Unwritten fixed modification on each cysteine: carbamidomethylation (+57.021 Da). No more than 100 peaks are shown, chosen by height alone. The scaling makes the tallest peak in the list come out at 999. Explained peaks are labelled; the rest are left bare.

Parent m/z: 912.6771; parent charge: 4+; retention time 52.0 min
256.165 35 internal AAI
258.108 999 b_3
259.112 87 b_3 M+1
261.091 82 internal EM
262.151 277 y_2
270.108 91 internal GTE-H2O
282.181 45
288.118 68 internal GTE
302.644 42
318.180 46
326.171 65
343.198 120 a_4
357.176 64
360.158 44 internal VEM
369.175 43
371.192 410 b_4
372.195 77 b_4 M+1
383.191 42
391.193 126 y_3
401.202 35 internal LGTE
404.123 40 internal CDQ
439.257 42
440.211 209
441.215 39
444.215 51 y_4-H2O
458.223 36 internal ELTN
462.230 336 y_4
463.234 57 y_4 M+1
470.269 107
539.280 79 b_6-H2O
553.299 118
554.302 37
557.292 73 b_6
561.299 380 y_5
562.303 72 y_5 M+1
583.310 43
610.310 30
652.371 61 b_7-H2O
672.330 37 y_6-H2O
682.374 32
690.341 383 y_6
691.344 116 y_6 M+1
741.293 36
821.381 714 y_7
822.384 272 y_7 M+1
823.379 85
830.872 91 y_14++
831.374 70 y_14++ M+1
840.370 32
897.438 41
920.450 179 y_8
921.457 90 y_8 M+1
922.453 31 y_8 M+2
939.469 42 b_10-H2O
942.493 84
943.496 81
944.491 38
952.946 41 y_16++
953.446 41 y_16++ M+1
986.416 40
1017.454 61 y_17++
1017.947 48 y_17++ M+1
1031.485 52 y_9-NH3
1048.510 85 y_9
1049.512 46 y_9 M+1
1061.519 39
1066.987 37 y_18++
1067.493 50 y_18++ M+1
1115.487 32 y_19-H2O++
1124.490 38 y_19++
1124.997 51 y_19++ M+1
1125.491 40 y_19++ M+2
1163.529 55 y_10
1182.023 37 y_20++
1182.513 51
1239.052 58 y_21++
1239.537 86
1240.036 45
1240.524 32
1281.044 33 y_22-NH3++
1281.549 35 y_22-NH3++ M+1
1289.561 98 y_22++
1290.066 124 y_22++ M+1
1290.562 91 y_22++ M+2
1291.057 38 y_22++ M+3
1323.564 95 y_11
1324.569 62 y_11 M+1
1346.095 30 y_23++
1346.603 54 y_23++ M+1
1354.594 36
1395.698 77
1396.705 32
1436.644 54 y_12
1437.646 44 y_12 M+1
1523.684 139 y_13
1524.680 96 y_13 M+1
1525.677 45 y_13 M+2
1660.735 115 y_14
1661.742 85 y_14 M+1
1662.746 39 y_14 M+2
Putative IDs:
* DAAIVSLGTELTNDDVEMIHSLCDQVMEVAESR (99%)
Modifications: only the fixed ones
Matched intensity: 81%
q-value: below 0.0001
Source protein: Nucleolar protein 58 (EmuJ_000897200, A0A068YGH8)
Protein positions: 238-270
Organism: Echinococcus multilocularis
Neutral mass: 3646.679 Da

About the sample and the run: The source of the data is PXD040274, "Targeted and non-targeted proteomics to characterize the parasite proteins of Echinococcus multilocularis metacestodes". In terms of species, the sample is from Echinococcus multilocularis. Conditions of this sample: material: metacestode vesicle tissue; method: nanoLC C18, Q Exactive, data-dependent label-free. The peptides come from proteins digested with trypsin. Precursor fragmentation: HCD.